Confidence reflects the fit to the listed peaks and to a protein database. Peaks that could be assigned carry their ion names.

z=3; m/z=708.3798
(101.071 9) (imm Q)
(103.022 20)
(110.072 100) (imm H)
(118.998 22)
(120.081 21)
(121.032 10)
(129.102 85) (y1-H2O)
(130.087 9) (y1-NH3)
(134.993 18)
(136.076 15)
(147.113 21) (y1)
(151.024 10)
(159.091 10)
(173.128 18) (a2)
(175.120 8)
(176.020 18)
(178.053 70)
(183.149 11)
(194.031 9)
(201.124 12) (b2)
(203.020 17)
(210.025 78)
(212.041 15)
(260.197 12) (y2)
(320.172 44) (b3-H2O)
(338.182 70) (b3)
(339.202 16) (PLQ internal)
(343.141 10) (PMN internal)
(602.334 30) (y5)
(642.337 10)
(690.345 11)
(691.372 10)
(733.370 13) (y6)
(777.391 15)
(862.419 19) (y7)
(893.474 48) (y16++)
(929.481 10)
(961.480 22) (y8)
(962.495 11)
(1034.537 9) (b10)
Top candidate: SLHPLQMGGLKVEMPMNLK (prob. 99%)
Modified residues: none | Theoretical neutral mass: 2122.1101 Da | Precursor mass error: +3.5 ppm | Share of listed intensity explained: 57% | From protein: Beta/gamma crystallin domain-containing protein 3 (Crybg3, Q80W49) | Protein positions: 495-513 | Organism: Mus musculus | Precursor neutral mass: 2122.118 Da | Order not shown by the fragments: S1-L2, P4-L10, P15-N17

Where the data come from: The analysed material came from Mus musculus. Protease used: trypsin. For these measurements the instrument was Q Exactive HF and fragmentation was done by HCD.